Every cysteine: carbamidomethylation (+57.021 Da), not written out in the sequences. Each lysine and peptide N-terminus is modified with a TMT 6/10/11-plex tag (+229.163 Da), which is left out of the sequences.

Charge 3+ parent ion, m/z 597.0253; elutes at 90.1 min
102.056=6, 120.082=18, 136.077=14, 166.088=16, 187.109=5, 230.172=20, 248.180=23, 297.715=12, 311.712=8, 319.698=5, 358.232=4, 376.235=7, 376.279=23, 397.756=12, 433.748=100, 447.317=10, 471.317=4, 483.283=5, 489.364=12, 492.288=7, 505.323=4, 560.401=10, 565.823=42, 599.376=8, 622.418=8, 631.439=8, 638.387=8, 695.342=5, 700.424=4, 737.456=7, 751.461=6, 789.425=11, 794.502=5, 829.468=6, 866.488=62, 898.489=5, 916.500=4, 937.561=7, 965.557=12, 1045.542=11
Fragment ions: 376.279 y1 +K; 489.364 y2 +L; 560.401 y3 +A; 631.439 y4 +A; 358.232 b1 +Q; 471.317 b2 +L; 599.376 b3 +Q; 700.424 b4 +T; 829.468 b5 +E; 916.500 b6 +S; 1045.542 b7 +E; 898.489 b6-H2O; 102.056 imm E; 230.172 intact tag
Candidate: QLQTESELAALK
Confidence: 0.99
Theoretical neutral mass: 1788.0399 Da
Error: +7.9 ppm
Share of listed intensity explained: 23%
Cleavages seen: 11 of 11
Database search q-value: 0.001
Protein's organism: Desulfitobacterium hafniense

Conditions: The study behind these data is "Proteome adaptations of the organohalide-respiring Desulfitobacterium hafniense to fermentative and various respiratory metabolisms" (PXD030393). The sample is from Desulfitobacterium hafniense DCB-2. Experimental condition: strain: DCB-2; material: cells; extract: OFF-Gel peptide fraction; fraction: 02. Digestion enzyme: trypsin. The peptide ions were fragmented by HCD; the mass spectrometer was Orbitrap Fusion Lumos.